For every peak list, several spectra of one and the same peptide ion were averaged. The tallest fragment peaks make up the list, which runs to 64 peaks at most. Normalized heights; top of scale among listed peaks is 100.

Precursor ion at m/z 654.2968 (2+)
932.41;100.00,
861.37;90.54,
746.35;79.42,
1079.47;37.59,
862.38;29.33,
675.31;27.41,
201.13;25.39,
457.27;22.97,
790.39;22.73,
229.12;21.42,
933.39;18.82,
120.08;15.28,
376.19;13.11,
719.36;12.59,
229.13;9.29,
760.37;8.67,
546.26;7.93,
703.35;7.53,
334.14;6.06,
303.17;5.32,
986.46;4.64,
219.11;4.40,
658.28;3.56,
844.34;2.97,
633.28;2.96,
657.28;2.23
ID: DLFADAENEQR
Certainty: 99%
Next best: -
Modifications: none | Bond coverage: 7 of 10 | Stretches of unproven order: D1-L2, N8-E9, Q10-R11
Ions assigned: 303.17 y(2), 546.26 y(4), 675.31 y(5), 746.35 y(6), 861.37 y(7), 932.41 y(8), 1079.47 y(9), 229.12 b(2), 376.19 b(3), 633.28 b(6), 657.28 y(5)-H2O, 658.28 y(5)-NH3, 844.34 y(7)-NH3, 201.13 a(2), 334.14 internal FAD, 120.08 immonium F, 862.38 y(7) isotope

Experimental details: The material is from Zea mays. Fragmentation type: CID.